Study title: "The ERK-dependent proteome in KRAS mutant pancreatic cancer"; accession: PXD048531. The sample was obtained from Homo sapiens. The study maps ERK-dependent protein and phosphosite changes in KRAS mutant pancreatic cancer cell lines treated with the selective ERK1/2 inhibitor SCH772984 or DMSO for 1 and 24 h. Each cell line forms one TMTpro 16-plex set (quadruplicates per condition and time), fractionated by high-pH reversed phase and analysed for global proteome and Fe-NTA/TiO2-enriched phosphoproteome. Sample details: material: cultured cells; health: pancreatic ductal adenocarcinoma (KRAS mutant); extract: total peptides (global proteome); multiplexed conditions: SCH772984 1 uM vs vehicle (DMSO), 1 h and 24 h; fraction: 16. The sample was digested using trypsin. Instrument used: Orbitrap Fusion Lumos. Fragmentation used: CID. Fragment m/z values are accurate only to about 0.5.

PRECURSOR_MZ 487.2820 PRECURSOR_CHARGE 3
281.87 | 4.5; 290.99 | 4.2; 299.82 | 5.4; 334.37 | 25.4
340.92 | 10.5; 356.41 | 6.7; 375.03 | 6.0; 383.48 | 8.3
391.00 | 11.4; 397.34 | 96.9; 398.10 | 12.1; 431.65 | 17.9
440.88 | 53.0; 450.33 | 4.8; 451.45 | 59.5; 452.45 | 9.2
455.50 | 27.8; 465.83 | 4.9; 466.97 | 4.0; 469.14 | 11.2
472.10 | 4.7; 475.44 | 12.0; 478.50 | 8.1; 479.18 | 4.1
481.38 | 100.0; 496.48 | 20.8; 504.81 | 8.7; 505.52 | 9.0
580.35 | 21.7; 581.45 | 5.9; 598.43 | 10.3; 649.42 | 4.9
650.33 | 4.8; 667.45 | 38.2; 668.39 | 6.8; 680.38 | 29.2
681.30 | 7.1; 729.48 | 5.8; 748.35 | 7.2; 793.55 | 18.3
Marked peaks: 481.38: precursor-H2O+++, 397.34: b4++, 451.45: y1+, 667.45: y3+, 680.38: b3+, 334.37: y3++, 580.35: y2+, 496.48: b6-H2O++, 793.55: b4+, 391.00: y4++, 340.92: b3++, 452.45: y1+ isotope, 681.30: b3+ isotope, 668.39: y3+ isotope, 649.42: y3-H2O+
Likeliest peptide: (tmtpro)-EM(ox)VLSEK(tmtpro) - 0.75; (tmtpro)-M(ox)EVLTDK(tmtpro) - 0.20